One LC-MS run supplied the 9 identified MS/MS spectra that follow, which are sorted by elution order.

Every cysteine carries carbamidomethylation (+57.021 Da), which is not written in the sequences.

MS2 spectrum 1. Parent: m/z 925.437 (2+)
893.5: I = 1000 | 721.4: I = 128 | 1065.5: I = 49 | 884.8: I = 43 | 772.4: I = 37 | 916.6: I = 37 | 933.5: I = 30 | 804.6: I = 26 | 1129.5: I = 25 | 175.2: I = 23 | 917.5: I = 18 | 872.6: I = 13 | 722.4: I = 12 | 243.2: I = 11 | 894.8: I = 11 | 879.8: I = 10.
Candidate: IESM[+15.9949]VANRPDWCISR
Match confidence: highly likely, 90%
Calculated monoisotopic mass: 1848.8611 Da
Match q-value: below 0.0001
Annotated peaks: 175.2 -> y1, 721.4 -> y5, 933.5 -> y7, 804.6 -> y13^2, 243.2 -> b2, 1129.5 -> b10, 722.4 -> y5+i

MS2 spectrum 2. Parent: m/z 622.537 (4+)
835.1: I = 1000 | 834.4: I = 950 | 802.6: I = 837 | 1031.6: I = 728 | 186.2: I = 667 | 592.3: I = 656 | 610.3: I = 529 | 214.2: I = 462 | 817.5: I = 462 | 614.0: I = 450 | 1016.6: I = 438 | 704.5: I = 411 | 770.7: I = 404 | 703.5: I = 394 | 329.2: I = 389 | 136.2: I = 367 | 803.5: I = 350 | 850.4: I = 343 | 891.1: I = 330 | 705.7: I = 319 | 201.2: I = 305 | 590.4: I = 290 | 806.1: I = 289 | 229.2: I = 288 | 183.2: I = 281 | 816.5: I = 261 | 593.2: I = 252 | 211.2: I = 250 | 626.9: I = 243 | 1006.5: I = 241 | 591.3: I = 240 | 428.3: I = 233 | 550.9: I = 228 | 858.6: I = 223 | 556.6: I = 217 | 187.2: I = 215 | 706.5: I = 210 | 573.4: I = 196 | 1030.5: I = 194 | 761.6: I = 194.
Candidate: QTYCGPIGAEYM[+15.9949]HITSTEEKR
Match confidence: highly likely, 90%
Calculated monoisotopic mass: 2486.1206 Da
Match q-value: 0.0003
Annotated peaks: 850.4 -> y7, 770.7 -> y12^2, 806.1 -> y13^2, 834.4 -> y14^2, 556.6 -> y14^3, 891.1 -> y15^2, 626.9 -> y16^3, 610.3 -> b5, 761.6 -> y12-H2O^2, 592.3 -> b5-H2O, 550.9 -> y9^2 or y14-H2O^3, 136.2 -> Imm-Y, 593.2 -> b5-H2O+i

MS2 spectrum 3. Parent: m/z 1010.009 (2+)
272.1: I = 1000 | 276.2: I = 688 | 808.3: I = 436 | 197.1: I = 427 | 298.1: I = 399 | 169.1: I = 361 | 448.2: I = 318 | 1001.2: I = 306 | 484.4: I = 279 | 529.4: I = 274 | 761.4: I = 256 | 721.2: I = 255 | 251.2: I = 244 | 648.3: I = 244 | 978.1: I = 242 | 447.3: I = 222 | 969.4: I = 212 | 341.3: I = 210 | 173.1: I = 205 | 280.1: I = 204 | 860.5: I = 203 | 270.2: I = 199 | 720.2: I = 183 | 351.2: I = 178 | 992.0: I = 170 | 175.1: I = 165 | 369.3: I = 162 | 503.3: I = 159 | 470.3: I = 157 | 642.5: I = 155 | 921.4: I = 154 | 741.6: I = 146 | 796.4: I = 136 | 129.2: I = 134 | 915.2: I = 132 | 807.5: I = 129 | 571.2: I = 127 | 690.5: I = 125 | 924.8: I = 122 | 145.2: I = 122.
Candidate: TAPVTADSTESVVLKEEAAT
Match confidence: highly likely, 90%
Calculated monoisotopic mass: 2018.0055 Da
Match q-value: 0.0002
Annotated peaks: 648.3 -> y6, 761.4 -> y7, 860.5 -> y8, 173.1 -> b2, 270.2 -> b3, 369.3 -> b4, 470.3 -> b5, 351.2 -> b4-H2O, 145.2 -> a2, 341.3 -> a4, 1001.2 -> prec-H2O^2

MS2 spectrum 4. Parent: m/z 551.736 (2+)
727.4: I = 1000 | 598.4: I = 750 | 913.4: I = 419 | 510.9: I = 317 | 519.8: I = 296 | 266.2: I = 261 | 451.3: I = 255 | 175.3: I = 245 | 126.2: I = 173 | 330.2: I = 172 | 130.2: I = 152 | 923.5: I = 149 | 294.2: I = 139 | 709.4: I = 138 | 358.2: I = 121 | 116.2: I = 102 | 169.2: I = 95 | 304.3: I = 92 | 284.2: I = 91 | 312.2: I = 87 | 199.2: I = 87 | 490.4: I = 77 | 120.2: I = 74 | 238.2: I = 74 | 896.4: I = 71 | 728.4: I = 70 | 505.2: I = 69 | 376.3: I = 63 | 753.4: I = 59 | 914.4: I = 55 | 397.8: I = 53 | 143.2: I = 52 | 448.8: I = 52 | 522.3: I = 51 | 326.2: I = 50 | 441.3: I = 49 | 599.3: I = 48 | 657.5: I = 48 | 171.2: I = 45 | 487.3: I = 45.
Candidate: [+42.0106]-M[+15.9949]WEFFER
Match confidence: almost certain, 99%
Calculated monoisotopic mass: 1101.4590 Da
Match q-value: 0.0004
Annotated peaks: 175.3 -> y1, 304.3 -> y2, 451.3 -> y3, 598.4 -> y4, 727.4 -> y5, 913.4 -> y6, 376.3 -> b2, 505.2 -> b3, 709.4 -> y5-H2O, 896.4 -> y6-NH3, 358.2 -> b2-H2O, 487.3 -> b3-H2O, 120.2 -> Imm-F, 599.3 -> y4+i, 728.4 -> y5+i, 914.4 -> y6+i

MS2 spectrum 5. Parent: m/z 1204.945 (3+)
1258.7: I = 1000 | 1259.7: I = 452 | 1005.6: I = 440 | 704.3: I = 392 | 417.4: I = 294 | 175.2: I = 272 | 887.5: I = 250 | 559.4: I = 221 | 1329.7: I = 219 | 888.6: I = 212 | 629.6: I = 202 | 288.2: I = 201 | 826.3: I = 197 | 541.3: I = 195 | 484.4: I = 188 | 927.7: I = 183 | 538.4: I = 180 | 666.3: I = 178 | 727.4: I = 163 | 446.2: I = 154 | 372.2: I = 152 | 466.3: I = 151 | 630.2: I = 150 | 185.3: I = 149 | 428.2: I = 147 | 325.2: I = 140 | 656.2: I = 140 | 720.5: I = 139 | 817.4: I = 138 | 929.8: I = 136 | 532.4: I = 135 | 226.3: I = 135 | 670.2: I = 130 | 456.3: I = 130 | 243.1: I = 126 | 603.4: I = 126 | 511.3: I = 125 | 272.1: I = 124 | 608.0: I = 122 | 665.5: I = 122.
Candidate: TNSAALTNEDTIVVTAAQQNLQAPGVSTITADEIR
Match confidence: highly likely, 90%
Calculated monoisotopic mass: 3611.8279 Da
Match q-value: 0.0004
Annotated peaks: 175.2 -> y1, 288.2 -> y2, 417.4 -> y3, 532.4 -> y4, 603.4 -> y5, 704.3 -> y6, 817.4 -> y7, 1005.6 -> y9, 1258.7 -> y12, 1329.7 -> y13, 665.5 -> y13^2, 428.2 -> b5-NH3, 541.3 -> b6-NH3, 1259.7 -> y12+i

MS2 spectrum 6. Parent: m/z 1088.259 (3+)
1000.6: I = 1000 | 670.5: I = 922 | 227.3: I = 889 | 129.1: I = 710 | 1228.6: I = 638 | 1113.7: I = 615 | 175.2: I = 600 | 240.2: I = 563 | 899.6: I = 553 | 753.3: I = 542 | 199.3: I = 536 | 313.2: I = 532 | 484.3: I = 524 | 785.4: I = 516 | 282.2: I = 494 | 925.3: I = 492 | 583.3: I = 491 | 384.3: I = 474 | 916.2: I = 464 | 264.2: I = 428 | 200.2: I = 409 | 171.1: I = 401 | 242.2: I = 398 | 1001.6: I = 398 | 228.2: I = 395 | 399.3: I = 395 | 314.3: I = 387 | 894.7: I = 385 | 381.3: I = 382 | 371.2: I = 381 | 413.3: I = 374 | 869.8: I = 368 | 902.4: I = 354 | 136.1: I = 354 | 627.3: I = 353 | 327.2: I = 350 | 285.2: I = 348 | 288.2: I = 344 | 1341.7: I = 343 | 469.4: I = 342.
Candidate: QVDLIIHGGYLGQQPTTVIDLTNDSPVVLR selected as M+1
Match confidence: highly likely, 90%
Calculated monoisotopic mass: 3260.7405 Da
Annotated peaks: 175.2 -> y1, 288.2 -> y2, 583.3 -> y5, 670.5 -> y6, 785.4 -> y7, 899.6 -> y8, 1000.6 -> y9, 1113.7 -> y10, 1228.6 -> y11, 1341.7 -> y12, 136.1 -> Imm-Y, 1001.6 -> y9+i

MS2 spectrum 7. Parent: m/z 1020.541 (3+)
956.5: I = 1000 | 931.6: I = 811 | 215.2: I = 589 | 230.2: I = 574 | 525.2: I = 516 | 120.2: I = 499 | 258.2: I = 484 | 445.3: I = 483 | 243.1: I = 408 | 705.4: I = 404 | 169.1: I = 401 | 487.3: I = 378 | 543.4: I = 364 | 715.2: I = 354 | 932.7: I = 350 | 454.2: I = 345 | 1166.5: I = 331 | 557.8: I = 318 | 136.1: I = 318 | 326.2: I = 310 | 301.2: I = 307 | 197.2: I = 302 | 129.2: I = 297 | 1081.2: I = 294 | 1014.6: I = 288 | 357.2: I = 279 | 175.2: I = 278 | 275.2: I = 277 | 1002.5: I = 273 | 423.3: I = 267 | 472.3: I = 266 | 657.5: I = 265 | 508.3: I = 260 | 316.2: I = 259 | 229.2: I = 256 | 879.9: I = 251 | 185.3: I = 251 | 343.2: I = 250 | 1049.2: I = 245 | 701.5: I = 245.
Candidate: ELTQAWAVAM[+15.9949]ALGVEDKVTVPLFEAVQK
Match confidence: highly likely, 90%
Calculated monoisotopic mass: 3058.6049 Da
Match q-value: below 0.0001
Annotated peaks: 275.2 -> y2, 445.3 -> y4, 931.6 -> y8, 879.9 -> y16^2, 1081.2 -> y20^2, 1166.5 -> y22^2, 243.1 -> b2, 472.3 -> b4, 543.4 -> b5, 129.2 -> y1-H2O, 357.2 -> y3-NH3, 326.2 -> b3-H2O, 454.2 -> b4-H2O, 215.2 -> a2, 316.2 -> a3, 701.5 -> a6, 1014.6 -> prec-H2O^3, 120.2 -> Imm-F, 932.7 -> y8+i

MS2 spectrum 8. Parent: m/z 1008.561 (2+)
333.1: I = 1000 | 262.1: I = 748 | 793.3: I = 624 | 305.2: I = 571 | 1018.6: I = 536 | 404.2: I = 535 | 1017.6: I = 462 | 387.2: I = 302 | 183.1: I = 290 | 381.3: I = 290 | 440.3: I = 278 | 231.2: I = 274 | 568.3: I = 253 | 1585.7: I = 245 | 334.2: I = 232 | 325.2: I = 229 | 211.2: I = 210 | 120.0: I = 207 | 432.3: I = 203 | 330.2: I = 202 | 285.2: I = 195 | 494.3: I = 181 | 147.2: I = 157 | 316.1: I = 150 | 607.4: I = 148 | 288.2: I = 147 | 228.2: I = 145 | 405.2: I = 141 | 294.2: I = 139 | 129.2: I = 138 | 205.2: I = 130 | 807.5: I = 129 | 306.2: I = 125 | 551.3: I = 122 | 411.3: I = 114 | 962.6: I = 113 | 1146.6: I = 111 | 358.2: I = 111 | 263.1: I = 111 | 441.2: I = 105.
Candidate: GFGAVPLNDQPLSLLLSFK
Match confidence: almost certain, 99%
Calculated monoisotopic mass: 2015.1092 Da
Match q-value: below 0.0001
Annotated peaks: 147.2 -> y1, 294.2 -> y2, 381.3 -> y3, 494.3 -> y4, 607.4 -> y5, 807.5 -> y7, 1017.6 -> y9, 793.3 -> y14^2, 205.2 -> b2, 262.1 -> b3, 333.1 -> b4, 432.3 -> b5, 316.1 -> b4-NH3, 305.2 -> a4, 404.2 -> a5, 120.0 -> Imm-F

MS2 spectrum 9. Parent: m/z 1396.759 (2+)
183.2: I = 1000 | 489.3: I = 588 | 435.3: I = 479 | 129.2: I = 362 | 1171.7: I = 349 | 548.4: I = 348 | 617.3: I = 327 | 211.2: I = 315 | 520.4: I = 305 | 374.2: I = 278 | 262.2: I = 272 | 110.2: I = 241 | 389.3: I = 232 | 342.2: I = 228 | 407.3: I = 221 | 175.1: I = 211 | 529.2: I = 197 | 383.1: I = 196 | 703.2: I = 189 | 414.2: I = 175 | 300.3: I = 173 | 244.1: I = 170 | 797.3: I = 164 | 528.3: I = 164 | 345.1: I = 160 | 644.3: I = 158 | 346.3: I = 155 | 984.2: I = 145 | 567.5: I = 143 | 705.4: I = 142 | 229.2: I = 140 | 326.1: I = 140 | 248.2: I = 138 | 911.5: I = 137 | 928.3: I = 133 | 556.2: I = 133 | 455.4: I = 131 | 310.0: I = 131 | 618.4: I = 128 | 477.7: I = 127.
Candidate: [-17.0265]-QLLPIYDKPMIYYPLSTLMLAGIR
Match confidence: highly likely, 90%
Calculated monoisotopic mass: 2791.5057 Da
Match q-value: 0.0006
Annotated peaks: 175.1 -> y1, 345.1 -> y3, 529.2 -> y5, 1171.7 -> y11, 984.2 -> y17^2, 435.3 -> b4, 548.4 -> b5, 407.3 -> a4

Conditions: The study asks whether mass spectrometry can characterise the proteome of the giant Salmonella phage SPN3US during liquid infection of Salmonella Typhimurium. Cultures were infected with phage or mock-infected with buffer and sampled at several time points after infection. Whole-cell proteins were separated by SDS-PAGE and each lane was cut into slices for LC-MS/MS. The sample: organism: Salmonella enterica serovar Typhimurium; material: cells; medium: M9CA medium with glucose. The proteins were cleaved with trypsin. The mass spectrometer used for acquisition was Orbitrap Fusion Lumos. Fragment masses are of low resolution, good to about 0.5 m/z.